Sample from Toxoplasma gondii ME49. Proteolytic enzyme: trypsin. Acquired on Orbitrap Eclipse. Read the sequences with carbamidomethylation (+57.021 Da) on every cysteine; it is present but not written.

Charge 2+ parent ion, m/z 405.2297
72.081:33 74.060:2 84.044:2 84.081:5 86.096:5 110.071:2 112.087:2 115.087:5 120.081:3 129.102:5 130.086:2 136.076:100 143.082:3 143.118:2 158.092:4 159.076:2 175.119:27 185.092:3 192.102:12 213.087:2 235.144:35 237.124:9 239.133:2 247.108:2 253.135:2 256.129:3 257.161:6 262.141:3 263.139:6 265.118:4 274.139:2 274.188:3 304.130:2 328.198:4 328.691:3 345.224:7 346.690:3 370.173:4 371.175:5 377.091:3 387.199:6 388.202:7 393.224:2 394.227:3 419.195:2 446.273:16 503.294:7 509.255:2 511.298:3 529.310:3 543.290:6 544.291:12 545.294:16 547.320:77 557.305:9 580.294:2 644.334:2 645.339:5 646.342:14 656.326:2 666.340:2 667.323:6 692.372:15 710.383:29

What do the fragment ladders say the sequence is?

A neutral mass of 808.445 Da follows from the precursor at m/z 405.2297 with charge 2+.

We read the y series from the C-terminus, starting from water plus a proton (19.018):
y1 175.119: +156.101 = R
y2 274.188: +99.069 = V
y3 345.224: +71.036 = A
y4 446.273: +101.049 = T
y5 547.320: +101.047 = T
y6 710.383: +163.063 = Y
From the final y ion to the whole peptide (MH+): 99.07 = V

The peptide in the match is VYTTAVR, at 808.444 Da by calculation.

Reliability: very high, 99%
Assignments:
  72.081 imm. V
  74.060 imm. T
  112.087 imm. R-NH3
  136.076 imm. Y
  158.092 y1-NH3
  175.119 y1
  235.144 a2
  237.124 internal-YT-CO
  247.108 internal-YT-H2O
  256.129 internal-TTA-H2O
  257.161 y2-NH3
  263.139 b2
  265.118 internal-YT
  274.139 internal-TTA
  274.188 y2
  328.198 y3-NH3
  345.224 y3
  346.690 y6-H2O²⁺
  446.273 y4
  529.310 y5-H2O
  547.320 y5
  692.372 y6-H2O
  710.383 y6